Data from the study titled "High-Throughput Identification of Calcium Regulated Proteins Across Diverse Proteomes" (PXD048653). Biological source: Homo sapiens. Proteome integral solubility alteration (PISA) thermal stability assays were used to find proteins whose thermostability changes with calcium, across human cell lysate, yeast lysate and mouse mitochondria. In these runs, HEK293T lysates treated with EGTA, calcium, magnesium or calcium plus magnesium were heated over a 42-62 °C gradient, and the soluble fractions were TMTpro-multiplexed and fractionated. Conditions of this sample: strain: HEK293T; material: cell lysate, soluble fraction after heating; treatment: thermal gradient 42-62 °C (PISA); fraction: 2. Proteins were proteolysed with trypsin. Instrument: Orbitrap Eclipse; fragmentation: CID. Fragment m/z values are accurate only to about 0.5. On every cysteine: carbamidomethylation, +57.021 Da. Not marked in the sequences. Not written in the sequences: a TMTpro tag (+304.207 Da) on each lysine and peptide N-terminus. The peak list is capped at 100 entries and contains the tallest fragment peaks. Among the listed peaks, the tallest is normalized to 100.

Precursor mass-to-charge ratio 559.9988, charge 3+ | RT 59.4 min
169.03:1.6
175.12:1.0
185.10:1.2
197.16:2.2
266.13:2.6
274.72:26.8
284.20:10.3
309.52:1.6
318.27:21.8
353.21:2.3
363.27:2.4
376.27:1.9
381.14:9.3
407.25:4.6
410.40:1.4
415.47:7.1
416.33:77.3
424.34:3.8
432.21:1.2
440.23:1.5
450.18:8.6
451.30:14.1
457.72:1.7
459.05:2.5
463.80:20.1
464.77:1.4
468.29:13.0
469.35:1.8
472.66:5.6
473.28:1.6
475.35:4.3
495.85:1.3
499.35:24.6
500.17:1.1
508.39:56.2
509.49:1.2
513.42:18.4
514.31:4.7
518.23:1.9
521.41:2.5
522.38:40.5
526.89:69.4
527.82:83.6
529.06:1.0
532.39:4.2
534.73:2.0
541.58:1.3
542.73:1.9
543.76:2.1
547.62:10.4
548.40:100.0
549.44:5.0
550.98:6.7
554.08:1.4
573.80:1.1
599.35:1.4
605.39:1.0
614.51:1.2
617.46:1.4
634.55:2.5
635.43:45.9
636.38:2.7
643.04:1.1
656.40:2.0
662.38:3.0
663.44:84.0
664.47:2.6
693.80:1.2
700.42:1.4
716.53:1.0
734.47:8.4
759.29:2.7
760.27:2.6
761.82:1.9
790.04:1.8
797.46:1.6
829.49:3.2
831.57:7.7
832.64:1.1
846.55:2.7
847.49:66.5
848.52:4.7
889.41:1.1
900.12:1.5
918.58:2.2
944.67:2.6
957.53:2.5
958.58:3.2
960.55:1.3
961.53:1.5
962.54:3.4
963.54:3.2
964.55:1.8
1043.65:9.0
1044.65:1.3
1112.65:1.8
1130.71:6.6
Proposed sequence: AVGMPSPVSPK
Match confidence: 99%
Modifications: only the fixed ones
Explained intensity: 68%
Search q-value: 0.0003
Measured neutral mass: 1676.975 Da
Annotation: y2 = 548.40; b4 = 663.44; y5 2+ = 416.33; b6 = 847.49; y7 2+ = 508.39; y3 = 635.43; b8 2+ = 522.38; y2 2+ = 274.72; y7-H2O 2+ = 499.35; y3 2+ = 318.27; b7-H2O 2+ = 463.80; b8-H2O 2+ = 513.42; y1 = 451.30; b5 2+ = 381.14; b8 = 1043.65; y4 = 734.47; y5 = 831.57; b9 = 1130.71; y2 13C = 549.44; b6 13C = 848.52; y5-H2O 2+ = 407.25; b2 = 475.35; b3 = 532.39; b6 2+ = 424.34; b6-H2O = 829.49; y3 13C = 636.38; b7 = 944.67; b4 13C = 664.47; y6 = 918.58; b8 13C = 1044.65; y5 13C = 832.64